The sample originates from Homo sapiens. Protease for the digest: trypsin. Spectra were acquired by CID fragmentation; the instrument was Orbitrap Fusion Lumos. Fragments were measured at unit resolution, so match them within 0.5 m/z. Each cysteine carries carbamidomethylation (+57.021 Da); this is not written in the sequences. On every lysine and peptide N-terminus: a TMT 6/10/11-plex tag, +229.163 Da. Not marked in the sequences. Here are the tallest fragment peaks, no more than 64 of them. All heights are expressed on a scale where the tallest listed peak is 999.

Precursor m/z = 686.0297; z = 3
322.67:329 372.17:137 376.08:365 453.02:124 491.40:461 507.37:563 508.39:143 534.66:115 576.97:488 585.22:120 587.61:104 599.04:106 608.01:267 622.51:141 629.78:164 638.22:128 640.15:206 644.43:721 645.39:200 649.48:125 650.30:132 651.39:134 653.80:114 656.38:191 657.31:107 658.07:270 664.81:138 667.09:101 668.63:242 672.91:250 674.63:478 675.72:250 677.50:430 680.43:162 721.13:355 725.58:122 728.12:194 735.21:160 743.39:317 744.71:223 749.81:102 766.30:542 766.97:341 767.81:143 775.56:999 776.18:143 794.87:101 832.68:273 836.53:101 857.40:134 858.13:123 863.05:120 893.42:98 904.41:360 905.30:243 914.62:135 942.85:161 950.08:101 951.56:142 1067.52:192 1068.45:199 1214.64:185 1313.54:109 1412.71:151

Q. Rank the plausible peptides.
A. TIACNDYFVVHMK (0.99)

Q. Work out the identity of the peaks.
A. [(376.08, "y1"), (507.37, "y2"), (644.43, "y3"), (322.67, "y3^2"), (743.39, "y4"), (576.97, "y7^2"), (904.41, "b6"), (453.02, "b6^2"), (1067.52, "b7"), (534.66, "b7^2"), (1214.64, "b8"), (608.01, "b8^2"), (1313.54, "b9"), (1412.71, "b10"), (775.56, "b11^2"), (599.04, "b8-18^2"), (766.30, "b11-18^2"), (680.43, "precursor-18^3"), (508.39, "y2 M+1"), (645.39, "y3 M+1"), (905.30, "b6 M+1")]

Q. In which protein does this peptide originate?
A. Protein S100-A10 (S100A10, P60903), residues 80 to 92.

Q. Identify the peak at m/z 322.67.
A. You are looking at y3^2 at m/z 322.67, which corresponds to the last 3 residues (HMK), charge 2+.

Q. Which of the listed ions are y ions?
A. y1, y2, y3, y4 and y7.